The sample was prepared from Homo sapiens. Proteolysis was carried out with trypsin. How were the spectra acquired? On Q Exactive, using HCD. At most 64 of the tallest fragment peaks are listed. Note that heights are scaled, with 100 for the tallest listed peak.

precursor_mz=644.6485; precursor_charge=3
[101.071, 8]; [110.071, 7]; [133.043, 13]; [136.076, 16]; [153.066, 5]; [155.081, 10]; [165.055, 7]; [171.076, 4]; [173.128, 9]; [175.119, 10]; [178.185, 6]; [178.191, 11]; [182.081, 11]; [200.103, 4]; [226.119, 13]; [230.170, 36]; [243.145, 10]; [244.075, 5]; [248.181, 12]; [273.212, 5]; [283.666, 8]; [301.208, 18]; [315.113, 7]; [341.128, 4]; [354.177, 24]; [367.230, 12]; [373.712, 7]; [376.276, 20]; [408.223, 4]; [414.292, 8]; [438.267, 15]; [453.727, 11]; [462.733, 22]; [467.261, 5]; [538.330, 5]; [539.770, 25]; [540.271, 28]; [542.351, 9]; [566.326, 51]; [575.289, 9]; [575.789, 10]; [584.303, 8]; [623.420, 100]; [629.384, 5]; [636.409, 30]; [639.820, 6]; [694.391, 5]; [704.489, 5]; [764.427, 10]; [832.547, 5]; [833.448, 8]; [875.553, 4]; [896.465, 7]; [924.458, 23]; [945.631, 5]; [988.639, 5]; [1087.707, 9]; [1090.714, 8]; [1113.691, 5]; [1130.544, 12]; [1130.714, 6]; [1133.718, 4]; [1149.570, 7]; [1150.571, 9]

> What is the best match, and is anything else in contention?
  [+229.1629]-HAQPTC[+57.0215]PGAQLC[+57.0215]TVY (0.99)

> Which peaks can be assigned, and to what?
immonium Q 101.071 | immonium H 110.071 | immonium C(cam) 133.043 | immonium Y 136.076 | y1 182.081 | internal PGA 226.119 | cleaved tag 230.170 | b3^2+ 283.666 | internal C[+57.0215]PG 315.113 | internal PGAQ 354.177 | b1 367.230 | b5-H2O^2+ 373.712 | b2 438.267 | b6-H2O^2+ 453.727 | b6^2+ 462.733 | internal PGAQL 467.261 | a3 538.330 | b8^2+ 539.770 | b8^2+ M+1 540.271 | b3 566.326 | b9^2+ 575.289 | b9^2+ M+1 575.789 | b5 764.427 | a6 896.465 | b6 924.458 | b9 1149.570 | b9 M+1 1150.571

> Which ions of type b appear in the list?
b1, b2, b3, b5, b6, b8 and b9.

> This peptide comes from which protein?
Fatty acid synthase (FASN, P49327), residues 1553 to 1567.

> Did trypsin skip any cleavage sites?
No site was missed.